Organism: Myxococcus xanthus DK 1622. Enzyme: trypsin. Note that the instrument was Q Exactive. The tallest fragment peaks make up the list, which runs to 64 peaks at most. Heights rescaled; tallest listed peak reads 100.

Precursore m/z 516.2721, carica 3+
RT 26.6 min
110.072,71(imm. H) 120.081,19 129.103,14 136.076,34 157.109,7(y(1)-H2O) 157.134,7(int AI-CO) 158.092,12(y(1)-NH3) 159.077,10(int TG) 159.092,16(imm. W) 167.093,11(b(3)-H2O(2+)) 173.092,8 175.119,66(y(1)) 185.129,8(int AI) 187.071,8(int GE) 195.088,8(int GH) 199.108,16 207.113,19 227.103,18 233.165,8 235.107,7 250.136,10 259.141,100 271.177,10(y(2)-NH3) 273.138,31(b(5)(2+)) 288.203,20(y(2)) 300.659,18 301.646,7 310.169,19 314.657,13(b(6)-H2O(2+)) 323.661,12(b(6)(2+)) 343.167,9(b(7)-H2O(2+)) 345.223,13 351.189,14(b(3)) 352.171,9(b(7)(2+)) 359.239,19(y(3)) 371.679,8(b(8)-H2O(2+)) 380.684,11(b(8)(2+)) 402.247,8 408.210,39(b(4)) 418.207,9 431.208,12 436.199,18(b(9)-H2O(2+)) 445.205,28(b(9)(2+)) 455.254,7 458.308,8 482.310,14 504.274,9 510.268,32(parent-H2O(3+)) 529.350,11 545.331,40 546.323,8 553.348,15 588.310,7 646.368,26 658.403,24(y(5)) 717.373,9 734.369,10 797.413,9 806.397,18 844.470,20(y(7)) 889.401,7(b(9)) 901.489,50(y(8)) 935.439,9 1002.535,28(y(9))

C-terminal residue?
R, that is, arginine.

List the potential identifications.
RGHGHTGGEIWAIR, 0.99

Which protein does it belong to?
Oxidase, FAD binding (MXAN_1676, Q1DBP5), residues 144 to 157.